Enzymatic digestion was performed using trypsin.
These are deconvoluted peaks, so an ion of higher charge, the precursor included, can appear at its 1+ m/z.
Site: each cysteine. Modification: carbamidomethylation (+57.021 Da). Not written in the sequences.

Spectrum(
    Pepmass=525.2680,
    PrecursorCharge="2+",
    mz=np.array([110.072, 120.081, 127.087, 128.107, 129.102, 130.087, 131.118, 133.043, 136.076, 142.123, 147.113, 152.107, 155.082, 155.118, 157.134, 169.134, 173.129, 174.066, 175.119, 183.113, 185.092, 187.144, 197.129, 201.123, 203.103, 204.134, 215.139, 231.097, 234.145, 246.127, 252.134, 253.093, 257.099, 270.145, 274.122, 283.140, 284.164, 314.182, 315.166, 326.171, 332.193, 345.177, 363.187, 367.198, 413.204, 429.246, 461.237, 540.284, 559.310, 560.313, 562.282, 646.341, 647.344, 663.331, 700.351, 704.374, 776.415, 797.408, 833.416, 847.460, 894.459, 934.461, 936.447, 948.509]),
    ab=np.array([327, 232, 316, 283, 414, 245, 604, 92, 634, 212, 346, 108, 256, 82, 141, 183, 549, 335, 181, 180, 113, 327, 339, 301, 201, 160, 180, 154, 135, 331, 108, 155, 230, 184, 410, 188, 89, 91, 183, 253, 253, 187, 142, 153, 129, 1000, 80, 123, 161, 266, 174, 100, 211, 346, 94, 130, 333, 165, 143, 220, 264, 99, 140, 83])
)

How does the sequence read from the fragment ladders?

Precursor m/z = 525.2680, charge = 2+, neutral mass = 1048.521 Da.

In the y series, reading runs from the C-terminus and begins at water plus a proton (19.018):
y1 147.113: +128.095 = K
y2 204.134: +57.021 = G
y3 332.193: +128.059 = Q
y4 461.237: +129.044 = E
y5 562.282: +101.045 = T
y6 663.331: +101.049 = T
y7 776.415: +113.084 = L/I
y8 936.447: +160.032 = C(+57.02)
Last y ion to MH+: 113.08 = L/I

The spectrum is assigned to LCLTTEQGK, calculated mass 1048.522 Da. The ladders do not distinguish L from I.

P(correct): 0.99
Fragment ions: y1-H2O = 129.10 | b2 = 274.12 | y1 = 147.11 | y6 = 663.33 | y7 = 776.42 | a2 = 246.13 | y3 = 332.19 | y1-NH3 = 130.09 | y3-NH3 = 315.17 | y5 = 562.28 | y2 = 204.13 | y8 = 936.45 | imm(C(cam)) = 133.04 | y3-H2O = 314.18 | y4 = 461.24